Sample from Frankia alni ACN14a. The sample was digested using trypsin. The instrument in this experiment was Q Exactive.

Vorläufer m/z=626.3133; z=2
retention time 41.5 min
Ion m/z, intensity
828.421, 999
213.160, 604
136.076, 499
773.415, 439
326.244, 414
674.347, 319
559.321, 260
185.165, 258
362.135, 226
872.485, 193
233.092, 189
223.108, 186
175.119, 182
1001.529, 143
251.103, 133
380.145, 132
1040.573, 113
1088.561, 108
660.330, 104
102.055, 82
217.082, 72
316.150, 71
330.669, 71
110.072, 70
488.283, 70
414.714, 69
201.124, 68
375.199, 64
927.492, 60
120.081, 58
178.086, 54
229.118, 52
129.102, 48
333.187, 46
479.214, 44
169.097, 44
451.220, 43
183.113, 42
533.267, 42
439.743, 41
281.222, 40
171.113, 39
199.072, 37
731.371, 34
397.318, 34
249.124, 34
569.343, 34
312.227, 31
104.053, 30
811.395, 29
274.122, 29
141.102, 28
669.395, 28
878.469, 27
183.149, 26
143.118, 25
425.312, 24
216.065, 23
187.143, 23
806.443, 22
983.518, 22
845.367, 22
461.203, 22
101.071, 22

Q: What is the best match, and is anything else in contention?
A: YSEVVDALAER (99%)

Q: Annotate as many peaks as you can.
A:
- y(1), 175.119
- y(3), 375.199
- y(4), 488.283
- y(5), 559.321
- y(6), 674.347
- y(7), 773.415
- y(8), 872.485
- y(9), 1001.529
- y(10), 1088.561
- b(2), 251.103
- b(3), 380.145
- b(4), 479.214
- y(9)-H2O, 983.518
- b(2)-H2O, 233.092
- b(3)-H2O, 362.135
- b(4)-H2O, 461.203
- a(2), 223.108
- a(4), 451.220
- SE-H2O internal, 199.072
- EV-CO internal, 201.124
- SE internal, 217.082
- EV internal, 229.118
- SEV internal, 316.150
- imm E, 102.055
- imm Y, 136.076
Probable co-eluting peptide: IVLVPAPTETGR [z=2] - b(2) 213.160, b(3) 326.244, y(3) 333.187, b(4) 425.312, y(6) 660.330, y(7) 731.371, y(8) 828.421, y(9) 927.492, y(10) 1040.573